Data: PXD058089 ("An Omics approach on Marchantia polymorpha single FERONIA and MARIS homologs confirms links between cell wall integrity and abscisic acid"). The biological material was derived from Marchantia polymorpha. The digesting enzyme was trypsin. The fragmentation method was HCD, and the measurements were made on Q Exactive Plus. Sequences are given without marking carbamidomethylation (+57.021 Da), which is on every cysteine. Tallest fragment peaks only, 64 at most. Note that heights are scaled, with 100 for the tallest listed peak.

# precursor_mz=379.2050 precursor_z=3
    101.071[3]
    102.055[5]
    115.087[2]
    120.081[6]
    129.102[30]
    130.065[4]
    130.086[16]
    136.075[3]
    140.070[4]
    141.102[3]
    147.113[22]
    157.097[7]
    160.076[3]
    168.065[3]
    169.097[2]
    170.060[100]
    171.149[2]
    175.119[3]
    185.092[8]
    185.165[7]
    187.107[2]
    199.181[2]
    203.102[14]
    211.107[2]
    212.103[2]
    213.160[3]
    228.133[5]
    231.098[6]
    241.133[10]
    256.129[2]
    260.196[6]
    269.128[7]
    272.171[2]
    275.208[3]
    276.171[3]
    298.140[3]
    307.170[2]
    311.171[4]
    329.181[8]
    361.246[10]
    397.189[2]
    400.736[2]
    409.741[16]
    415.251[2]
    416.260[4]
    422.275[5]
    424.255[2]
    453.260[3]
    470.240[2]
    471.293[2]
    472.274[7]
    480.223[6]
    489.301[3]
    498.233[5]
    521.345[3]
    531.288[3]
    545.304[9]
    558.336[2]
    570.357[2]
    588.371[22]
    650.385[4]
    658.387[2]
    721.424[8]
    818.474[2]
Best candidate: TESPAEVFKK
Probability correct: 99%
Mods: none | Formula: C51H82N12O17 | Precursor mass error: +1.0 ppm | Share of listed intensity explained: 34% | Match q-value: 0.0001 | From protein: UEV domain-containing protein (AXG93_4697s1290, A0A176VQB4) | Taxon: Marchantia polymorpha | Residues whose order the peaks leave open: T1-E2
Marked peaks:
m/z 102.055: E immonium
m/z 120.081: F immonium
m/z 129.102: y1-H2O
m/z 130.086: y1-NH3
m/z 147.113: y1
m/z 203.102: a2
m/z 231.098: b2
m/z 256.129: SPA internal
m/z 275.208: y2
m/z 298.140: PAE internal
m/z 400.736: y7-H2O++
m/z 409.741: y7++
m/z 422.275: y3
m/z 453.260: y8++
m/z 521.345: y4
m/z 650.385: y5
m/z 721.424: y6
m/z 818.474: y7